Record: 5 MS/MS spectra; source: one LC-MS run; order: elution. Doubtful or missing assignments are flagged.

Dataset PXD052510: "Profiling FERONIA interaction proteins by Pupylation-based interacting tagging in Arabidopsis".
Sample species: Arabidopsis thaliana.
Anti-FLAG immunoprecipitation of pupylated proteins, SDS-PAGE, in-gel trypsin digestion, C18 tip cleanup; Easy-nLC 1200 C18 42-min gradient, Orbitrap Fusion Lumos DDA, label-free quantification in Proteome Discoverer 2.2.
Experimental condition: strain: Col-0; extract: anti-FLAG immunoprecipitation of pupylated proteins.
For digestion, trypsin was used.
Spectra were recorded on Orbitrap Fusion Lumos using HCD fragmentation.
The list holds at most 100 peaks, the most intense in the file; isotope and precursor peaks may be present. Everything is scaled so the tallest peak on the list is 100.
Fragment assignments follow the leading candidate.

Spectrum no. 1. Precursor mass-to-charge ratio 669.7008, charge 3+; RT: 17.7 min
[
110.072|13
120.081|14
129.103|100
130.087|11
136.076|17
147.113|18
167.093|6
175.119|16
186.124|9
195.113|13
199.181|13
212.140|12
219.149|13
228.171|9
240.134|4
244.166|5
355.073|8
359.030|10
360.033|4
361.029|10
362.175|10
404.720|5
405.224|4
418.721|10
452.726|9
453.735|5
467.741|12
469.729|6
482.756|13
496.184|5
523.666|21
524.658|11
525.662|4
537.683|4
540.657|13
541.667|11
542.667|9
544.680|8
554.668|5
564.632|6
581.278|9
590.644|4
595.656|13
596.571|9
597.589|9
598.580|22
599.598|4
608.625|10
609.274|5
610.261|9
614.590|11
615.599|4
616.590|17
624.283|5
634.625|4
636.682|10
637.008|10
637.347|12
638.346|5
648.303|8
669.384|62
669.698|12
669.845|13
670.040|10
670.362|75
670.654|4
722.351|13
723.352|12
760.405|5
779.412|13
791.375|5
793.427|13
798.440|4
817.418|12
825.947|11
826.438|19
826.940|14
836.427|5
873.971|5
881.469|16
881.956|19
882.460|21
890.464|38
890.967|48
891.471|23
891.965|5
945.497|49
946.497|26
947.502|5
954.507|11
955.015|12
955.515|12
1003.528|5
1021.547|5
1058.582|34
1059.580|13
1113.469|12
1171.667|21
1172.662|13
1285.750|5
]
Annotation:
147.113,y(1)
945.497,y(8)
1058.582,y(9)
1171.667,y(10)
825.947,y(14)++
890.464,y(15)++
954.507,y(16)++
636.682,y(16)+++
228.171,b(2)
362.175,b(6)++
836.427,b(7)
418.721,b(7)++
129.103,y(1)-H2O
130.087,y(1)-NH3
881.469,y(15)-H2O++
881.956,y(15)-NH3++
669.698,precursor+++
496.184,int. EGDH[Carbamidomethyl]
110.072,immonium H
882.460,y(15)-NH3++ M+1
890.967,y(15)++ M+1
891.471,y(15)++ M+2
946.497,y(8) M+1
947.502,y(8) M+2
955.015,y(16)++ M+1
955.515,y(16)++ M+2
1059.580,y(9) M+1
1172.662,y(10) M+1
Best candidate: VKEGDH[Carbamidomethyl]IIIGQC[Carbamidomethyl]RPLSK
Certainty: 0.30
Other possibilities: VKEGD[Carbamidomethyl]HIIIGQC[Carbamidomethyl]RPLSK, probability 0.20; VKEGD[Carbamidomethyl]HLIIGQC[Carbamidomethyl]RPLSK, probability 0.20

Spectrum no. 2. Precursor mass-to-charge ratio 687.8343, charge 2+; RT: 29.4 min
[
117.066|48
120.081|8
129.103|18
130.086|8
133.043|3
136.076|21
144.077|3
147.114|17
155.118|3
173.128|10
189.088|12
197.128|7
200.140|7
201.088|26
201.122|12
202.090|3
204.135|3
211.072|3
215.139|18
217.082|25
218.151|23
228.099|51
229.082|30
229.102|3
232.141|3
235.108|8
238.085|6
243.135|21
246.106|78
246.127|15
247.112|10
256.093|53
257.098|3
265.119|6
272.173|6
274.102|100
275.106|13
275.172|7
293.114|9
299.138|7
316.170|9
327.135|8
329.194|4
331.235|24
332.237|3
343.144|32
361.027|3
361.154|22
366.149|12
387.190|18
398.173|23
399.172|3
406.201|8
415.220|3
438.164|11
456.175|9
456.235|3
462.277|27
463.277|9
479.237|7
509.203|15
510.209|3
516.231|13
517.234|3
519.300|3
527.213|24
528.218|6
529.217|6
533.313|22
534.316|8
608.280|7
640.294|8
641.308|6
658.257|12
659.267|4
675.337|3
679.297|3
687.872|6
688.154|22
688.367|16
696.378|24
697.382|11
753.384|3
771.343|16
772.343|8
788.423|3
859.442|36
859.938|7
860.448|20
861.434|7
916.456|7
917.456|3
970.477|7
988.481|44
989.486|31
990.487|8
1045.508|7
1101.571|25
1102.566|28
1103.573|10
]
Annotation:
147.114,y(1)
218.151,y(2)
331.235,y(3)
462.277,y(4)
533.313,y(5)
696.378,y(6)
859.442,y(7)
988.481,y(8)
1101.571,y(9)
274.102,b(2)
387.190,b(3)
516.231,b(4)
679.297,b(5)
129.103,y(1)-H2O
130.086,y(1)-NH3
200.140,y(2)-H2O
201.122,y(2)-NH3
970.477,y(8)-H2O
256.093,b(2)-H2O
117.066,a(1)
246.106,a(2)
215.139,int. EI-CO
235.108,int. YA
243.135,int. EI
265.119,int. EY-CO
275.106,int. EY-H2O
293.114,int. EY
299.138,int. YY-CO
316.170,int. AML
327.135,int. YY
366.149,int. YAM
398.173,int. YYA
406.201,int. IEY
456.175,int. EYY
479.237,int. YAML
527.213,int. EYYA
529.217,int. YYAM
136.076,immonium Y
247.112,a(2) M+1
257.098,b(2)-H2O M+1
332.237,y(3) M+1
399.172,int. YYA M+1
463.277,y(4) M+1
517.234,b(4) M+1
528.218,int. EYYA M+1
534.316,y(5) M+1
697.382,y(6) M+1
860.448,y(7) M+1
989.486,y(8) M+1
990.487,y(8) M+2
1102.566,y(9) M+1
1103.573,y(9) M+2
Best candidate: [Carbamidomethyl]-SEIEYYAMLAK
Certainty: 0.70
Other possibilities: SE[Carbamidomethyl]IEYYAMLAK, probability 0.05

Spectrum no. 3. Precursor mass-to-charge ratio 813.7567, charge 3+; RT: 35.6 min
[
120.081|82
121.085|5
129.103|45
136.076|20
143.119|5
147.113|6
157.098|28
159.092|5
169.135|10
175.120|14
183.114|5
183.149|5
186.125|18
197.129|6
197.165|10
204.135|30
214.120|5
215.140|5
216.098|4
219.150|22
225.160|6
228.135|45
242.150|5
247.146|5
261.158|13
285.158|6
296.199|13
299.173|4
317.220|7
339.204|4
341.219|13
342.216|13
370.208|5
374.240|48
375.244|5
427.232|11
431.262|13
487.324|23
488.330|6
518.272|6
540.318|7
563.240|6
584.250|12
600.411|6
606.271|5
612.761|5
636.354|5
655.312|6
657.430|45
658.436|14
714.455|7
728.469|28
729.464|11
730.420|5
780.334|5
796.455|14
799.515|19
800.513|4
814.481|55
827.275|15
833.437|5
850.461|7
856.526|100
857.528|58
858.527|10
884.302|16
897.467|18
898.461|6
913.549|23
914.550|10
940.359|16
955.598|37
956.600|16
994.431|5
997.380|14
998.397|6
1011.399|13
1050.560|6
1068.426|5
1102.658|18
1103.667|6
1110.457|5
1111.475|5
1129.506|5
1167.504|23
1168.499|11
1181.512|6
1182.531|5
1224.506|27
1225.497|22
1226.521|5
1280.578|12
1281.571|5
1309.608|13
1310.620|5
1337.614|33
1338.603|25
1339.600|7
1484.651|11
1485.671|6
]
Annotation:
147.113,y(1)
204.135,y(2)
317.220,y(3)
374.240,y(4)
487.324,y(5)
600.411,y(6)
657.430,y(7)
728.469,y(8)
799.515,y(9)
856.526,y(10)
955.598,y(11)
1102.658,y(12)
157.098,b(2)
228.135,b(3)
341.219,b(4)
1167.504,b(11)
584.250,b(11)++
1224.506,b(12)
612.761,b(12)++
1337.614,b(13)
1484.651,b(14)
186.125,y(2)-H2O
129.103,a(2)
1309.608,a(13)
219.150,int. FV-CO
242.150,int. ALG
247.146,int. FV
299.173,int. VGAA
120.081,immonium F
121.085,immonium F M+1
375.244,y(4) M+1
488.330,y(5) M+1
658.436,y(7) M+1
800.513,y(9) M+1
857.528,y(10) M+1
858.527,y(10) M+2
956.600,y(11) M+1
1103.667,y(12) M+1
1168.499,b(11) M+1
1310.620,a(13) M+1
Best candidate: GVALGC[Carbamidomethyl]GH[Carbamidomethyl]DNEGLFVGAAGLLGLGK
Certainty: 0.30
Other possibilities: GVALGC[Carbamidomethyl]GHD[Carbamidomethyl]NEGLFVGAAGLLGLGK, probability 0.25; GVALGC[Carbamidomethyl]GHDNE[Carbamidomethyl]GLFVGAAGLLGLGK, probability 0.15

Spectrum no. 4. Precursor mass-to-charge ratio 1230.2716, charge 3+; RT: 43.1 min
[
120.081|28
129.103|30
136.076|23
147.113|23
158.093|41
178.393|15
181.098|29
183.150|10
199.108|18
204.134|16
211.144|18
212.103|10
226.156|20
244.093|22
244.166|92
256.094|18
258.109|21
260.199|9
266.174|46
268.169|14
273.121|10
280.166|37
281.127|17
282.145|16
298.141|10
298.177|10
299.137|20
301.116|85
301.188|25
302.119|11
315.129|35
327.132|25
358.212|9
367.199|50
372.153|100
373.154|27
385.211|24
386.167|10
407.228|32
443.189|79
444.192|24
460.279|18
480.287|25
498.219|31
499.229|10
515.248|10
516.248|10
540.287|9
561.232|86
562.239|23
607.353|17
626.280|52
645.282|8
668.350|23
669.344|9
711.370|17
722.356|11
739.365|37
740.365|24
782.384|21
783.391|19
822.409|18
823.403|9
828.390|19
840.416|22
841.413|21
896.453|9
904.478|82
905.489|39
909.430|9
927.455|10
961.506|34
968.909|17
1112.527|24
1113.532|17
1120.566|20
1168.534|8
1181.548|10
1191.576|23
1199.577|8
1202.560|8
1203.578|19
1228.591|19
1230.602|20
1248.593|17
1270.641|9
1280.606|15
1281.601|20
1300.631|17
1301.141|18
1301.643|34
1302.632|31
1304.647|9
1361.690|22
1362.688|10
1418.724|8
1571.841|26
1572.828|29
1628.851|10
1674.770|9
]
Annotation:
147.113,y(1)
260.199,y(2)
460.279,y(4)
607.353,y(5)
904.478,y(8)
1120.566,y(10)
1191.576,y(11)
1361.690,y(13)
1571.841,y(15)
1418.724,y(27)++
1168.534,b(12)
1281.601,b(13)
129.103,y(1)-H2O
120.081,immonium F
136.076,immonium Y
905.489,y(8) M+1
1362.688,y(13) M+1
Best candidate: VAGD[Carbamidomethyl]GPLGEAEDLLYPGGSFDPLGLATDPEAFAELK
Certainty: 0.10
Other possibilities: [Carbamidomethyl]-VAGDGPLGEAEDLLYPGGSFDPLGLATDPEAFAELK, probability 0.10; VAGDGPLGE[Carbamidomethyl]AEDLLYPGGSFDPLGLATDPEAFAELK, probability 0.05; VAGDGPLGEAED[Carbamidomethyl]LLYPGGSFDPLGLATDPEAFAELK, probability 0.05

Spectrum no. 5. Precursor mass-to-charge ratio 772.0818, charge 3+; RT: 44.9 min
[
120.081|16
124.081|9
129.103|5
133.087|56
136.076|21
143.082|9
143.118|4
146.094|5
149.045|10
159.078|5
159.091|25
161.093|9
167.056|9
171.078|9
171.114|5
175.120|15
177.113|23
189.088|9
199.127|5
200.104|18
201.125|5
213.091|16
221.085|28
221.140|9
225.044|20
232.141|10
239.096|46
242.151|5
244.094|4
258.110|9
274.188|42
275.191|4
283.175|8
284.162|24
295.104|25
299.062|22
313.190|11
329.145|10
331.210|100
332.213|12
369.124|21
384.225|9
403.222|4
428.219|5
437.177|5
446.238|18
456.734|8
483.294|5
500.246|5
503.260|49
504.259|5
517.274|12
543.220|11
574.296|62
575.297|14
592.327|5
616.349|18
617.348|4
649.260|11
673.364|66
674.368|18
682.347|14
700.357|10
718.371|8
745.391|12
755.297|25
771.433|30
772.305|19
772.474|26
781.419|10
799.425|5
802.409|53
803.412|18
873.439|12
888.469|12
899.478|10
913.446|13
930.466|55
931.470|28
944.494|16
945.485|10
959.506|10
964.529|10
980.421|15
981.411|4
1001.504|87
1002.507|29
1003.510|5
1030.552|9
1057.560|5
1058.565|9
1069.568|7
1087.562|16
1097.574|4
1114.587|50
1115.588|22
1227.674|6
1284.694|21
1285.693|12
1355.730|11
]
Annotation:
175.120,y(1)
274.188,y(2)
446.238,y(3)
503.260,y(4)
574.296,y(5)
673.364,y(6)
802.409,y(7)
930.466,y(8)
1001.504,y(9)
1114.587,y(10)
1227.674,y(11)
1284.694,y(12)
1355.730,y(13)
189.088,b(2)
403.222,b(4)
718.371,b(7)
888.469,b(9)
959.506,b(10)
1030.552,b(11)
1087.562,b(12)
913.446,y(8)-NH3
456.734,y(8)-H2O++
171.078,b(2)-H2O
284.162,b(3)-H2O
700.357,b(7)-H2O
799.425,b(8)-H2O
161.093,a(2)
143.082,int. AA
143.118,int. VA-CO
171.114,int. VA
200.104,int. AQ
201.125,int. SL
242.151,int. VAA
258.110,int. QE
313.190,int. IAQ
329.145,int. AQE
428.219,int. AQEV
275.191,y(2) M+1
504.259,y(4) M+1
575.297,y(5) M+1
674.368,y(6) M+1
803.412,y(7) M+1
931.470,y(8) M+1
1002.507,y(9) M+1
1003.510,y(9) M+2
1115.588,y(10) M+1
1285.693,y(12) M+1
Best candidate: STLTDSLVAAAGIIAQEVAGD[Carbamidomethyl]VR
Certainty: 0.70